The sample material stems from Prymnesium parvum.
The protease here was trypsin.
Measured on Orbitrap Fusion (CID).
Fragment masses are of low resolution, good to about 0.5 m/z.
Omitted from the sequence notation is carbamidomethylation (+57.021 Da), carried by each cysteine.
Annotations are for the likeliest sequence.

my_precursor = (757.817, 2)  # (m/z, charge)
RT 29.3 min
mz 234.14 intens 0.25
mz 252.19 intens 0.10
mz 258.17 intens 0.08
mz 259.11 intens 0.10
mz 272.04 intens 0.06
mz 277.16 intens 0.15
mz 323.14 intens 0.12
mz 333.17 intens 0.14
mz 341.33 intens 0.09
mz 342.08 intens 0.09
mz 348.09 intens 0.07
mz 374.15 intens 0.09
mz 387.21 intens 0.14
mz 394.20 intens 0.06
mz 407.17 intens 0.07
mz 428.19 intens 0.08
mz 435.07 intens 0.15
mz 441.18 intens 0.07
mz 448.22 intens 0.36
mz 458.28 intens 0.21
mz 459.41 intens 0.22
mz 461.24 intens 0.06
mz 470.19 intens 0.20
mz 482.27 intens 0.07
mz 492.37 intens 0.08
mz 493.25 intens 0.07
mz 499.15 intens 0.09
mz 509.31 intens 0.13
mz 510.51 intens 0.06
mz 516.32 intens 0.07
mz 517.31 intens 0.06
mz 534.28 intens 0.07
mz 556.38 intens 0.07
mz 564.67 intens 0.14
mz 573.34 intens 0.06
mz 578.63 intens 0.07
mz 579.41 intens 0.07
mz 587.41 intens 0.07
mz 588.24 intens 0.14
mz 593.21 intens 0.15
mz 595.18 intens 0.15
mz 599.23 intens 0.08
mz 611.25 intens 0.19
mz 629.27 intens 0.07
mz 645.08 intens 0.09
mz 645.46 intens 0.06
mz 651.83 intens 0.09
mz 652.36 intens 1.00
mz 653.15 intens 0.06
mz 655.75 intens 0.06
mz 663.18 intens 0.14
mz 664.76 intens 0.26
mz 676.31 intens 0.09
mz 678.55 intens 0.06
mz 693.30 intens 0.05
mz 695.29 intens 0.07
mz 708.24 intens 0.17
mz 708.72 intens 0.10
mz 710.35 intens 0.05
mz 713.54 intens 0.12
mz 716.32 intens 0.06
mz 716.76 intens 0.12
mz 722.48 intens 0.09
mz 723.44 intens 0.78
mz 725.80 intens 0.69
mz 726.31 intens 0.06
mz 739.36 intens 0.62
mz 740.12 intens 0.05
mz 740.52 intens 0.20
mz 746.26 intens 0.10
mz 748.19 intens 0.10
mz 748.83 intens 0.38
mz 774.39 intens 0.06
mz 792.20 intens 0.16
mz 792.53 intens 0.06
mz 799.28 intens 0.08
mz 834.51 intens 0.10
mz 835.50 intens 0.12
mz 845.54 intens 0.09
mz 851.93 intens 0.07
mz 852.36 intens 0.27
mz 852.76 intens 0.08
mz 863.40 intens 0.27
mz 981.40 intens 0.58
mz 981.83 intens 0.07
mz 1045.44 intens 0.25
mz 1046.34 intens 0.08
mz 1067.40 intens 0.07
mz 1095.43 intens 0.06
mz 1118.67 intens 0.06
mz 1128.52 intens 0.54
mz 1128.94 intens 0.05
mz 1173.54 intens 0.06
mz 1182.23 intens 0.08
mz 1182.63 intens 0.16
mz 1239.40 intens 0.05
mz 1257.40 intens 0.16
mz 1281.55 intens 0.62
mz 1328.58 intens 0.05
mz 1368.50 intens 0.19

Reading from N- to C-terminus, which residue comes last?
K, that is, lysine.

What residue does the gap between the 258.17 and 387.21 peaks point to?
gap=129.04; residue=glutamate (E); residue mass=129.04

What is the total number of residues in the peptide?
Number of residues: 14.

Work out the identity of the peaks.
- 234.14: y2+
- 258.17: b3+
- 333.17: y3+
- 387.21: b4+
- 448.22: y4+
- 516.32: b5-H2O+
- 534.28: b5+
- 564.67: y10++
- 595.18: y5+
- 629.27: y11++
- 652.36: y6+
- 663.18: b6+
- 664.76: y12++
- 708.24: y13++
- 723.44: y7+
- 748.83: precursor-H2O++
- 774.39: b7-H2O+
- 792.20: b7+
- 852.36: y8+
- 863.40: b8+
- 981.40: y9+
- 1067.40: b10+
- 1128.52: y10+
- 1182.23: b11+
- 1239.40: y11-H2O+
- 1257.40: y11+
- 1281.55: b12+
- 1328.58: y12+
- 1368.50: b13+

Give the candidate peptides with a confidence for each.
{"VSAEM[Oxidation]EEAGM[Oxidation]DVSK": "confident, 99%"}